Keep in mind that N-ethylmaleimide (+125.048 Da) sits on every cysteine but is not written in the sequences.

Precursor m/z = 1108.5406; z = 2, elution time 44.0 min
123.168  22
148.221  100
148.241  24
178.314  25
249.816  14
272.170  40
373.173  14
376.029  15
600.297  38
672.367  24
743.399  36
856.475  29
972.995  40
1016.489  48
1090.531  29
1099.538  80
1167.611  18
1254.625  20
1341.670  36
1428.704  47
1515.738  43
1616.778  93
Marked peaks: 272.170 is y_2, 672.367 is y_6, 743.399 is y_7, 856.475 is y_8, 1167.611 is y_11, 1254.625 is y_12, 1341.670 is y_13, 1428.704 is y_14, 1515.738 is y_15, 1616.778 is y_16, 972.995 is y_19++, 1016.489 is y_20++, 373.173 is b_4, 600.297 is b_6, 1099.538 is precursor-H2O++
Best match: SPSTNITSSSSSSHLAESALPR (almost certain)
Modifications: none | Chemical formula: C90H150N28O37 | Precursor mass error: -2.3 ppm | Bond coverage: 13 of 21 | Protein match: BY PROTMAP: gi|647401296|emb|CDR47433.1| RHTO0S14e03642g1_1 [Rhodosporidium toruloides] (FGENESH: predicted gene_2.649, A0A0K3C7E0) | Taxon: Rhodotorula toruloides | Residues the ladder does not order: S1-P2, N5-I6, S12-H14, E17-L20, P21-R22

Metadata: The study covers Yarrowia lipolytica and Rhodotorula toruloides. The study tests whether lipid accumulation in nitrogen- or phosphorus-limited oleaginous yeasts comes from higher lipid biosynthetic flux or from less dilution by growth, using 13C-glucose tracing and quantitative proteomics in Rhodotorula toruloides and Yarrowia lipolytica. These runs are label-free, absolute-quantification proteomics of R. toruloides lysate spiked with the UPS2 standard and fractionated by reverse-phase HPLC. Recorded for this sample: strain: IFO0880; material: cells; method: label-free data-dependent acquisition, Orbitrap Fusion Lumos. Proteins were subjected to digestion with trypsin. Precursors were fragmented using HCD.